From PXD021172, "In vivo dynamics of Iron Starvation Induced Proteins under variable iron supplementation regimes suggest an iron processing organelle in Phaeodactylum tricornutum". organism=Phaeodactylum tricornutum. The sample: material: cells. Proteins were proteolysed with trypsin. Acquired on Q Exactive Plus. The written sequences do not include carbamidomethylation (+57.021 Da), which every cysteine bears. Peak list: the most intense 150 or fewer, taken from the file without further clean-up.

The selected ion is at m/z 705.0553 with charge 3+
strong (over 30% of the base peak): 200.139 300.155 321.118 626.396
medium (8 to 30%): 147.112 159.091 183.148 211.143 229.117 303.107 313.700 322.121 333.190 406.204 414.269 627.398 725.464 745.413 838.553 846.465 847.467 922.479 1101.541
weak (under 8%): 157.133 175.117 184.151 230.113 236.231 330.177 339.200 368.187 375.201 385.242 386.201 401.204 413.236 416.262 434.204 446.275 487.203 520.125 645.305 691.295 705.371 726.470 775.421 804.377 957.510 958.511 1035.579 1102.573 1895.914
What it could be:
#1 IDAIFDEIETQLVPLLQR	0.99
PTMs: none; Mass error: -1.2 ppm; Matched intensity: 39%; Bonds covered: 9 of 17; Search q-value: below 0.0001; From protein: Carboxypeptidase (PTTT1_LOCUS55578, A0A8J9X971); Protein's organism: Phaeodactylum tricornutum; Measured neutral mass: 2112.144 Da
Identified fragments:
175.117 y1
229.117 b2
300.155 b3
313.700 y5²⁺
385.242 a4
413.236 b4
416.262 y3
487.203 internal-DEIE
626.396 y5
627.398 y5 M+1
725.464 y6
726.470 y6 M+1
804.377 b7
838.553 y7